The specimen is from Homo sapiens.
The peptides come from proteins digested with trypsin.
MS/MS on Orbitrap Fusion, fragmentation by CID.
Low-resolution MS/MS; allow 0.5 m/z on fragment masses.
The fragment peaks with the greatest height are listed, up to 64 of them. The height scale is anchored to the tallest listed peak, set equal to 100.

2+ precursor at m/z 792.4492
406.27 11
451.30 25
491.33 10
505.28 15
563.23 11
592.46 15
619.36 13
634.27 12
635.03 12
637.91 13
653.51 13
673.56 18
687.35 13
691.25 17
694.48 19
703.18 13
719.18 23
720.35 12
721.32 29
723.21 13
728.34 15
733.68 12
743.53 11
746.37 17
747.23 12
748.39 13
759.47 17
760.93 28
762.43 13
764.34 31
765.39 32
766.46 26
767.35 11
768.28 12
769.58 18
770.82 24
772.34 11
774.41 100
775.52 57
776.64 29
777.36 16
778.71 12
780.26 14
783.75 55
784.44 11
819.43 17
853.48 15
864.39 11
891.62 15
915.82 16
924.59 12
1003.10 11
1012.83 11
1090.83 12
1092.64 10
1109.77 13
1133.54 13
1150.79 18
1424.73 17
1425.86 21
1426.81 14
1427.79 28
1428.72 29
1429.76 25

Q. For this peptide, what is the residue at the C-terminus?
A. K = lysine.

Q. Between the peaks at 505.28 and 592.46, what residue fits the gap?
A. They sit 87.18 apart, and that matches serine (S) (residue mass 87.03).

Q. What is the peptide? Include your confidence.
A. (tmtpro)-EASQVANEK(tmtpro) - high

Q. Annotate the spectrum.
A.
ion	m/z
y_1	451.30
y_3	694.48
y_4	765.39
y_5	864.39
b_2	505.28
b_3	592.46
b_5	819.43
b_8	1133.54
y_4-17	748.39
a_1	406.27
precursor-18(2+)	783.75

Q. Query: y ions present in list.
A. y1, y3, y4 and y5.

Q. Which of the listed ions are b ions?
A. b2, b3, b5 and b8.

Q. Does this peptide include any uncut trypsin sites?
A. Missed sites: 0.